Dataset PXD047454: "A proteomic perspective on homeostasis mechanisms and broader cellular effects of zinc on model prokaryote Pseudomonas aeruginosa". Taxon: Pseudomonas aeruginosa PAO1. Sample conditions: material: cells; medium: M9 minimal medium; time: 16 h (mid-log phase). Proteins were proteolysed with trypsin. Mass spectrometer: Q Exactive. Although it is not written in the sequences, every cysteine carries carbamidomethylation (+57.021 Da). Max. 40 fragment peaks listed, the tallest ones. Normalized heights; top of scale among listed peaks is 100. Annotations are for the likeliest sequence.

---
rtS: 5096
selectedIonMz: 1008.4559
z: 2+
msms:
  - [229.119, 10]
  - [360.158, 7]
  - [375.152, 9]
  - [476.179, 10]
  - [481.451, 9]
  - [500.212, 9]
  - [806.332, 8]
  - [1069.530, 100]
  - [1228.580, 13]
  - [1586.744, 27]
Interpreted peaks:
| m/z | ion |
|---|---|
| 1069.530 | y10 |
| 1586.744 | y17 |
What it could be:
1. DWQGGSGTGTPPANLEESGR - about even, 60%
Observed mass: 2014.897 Da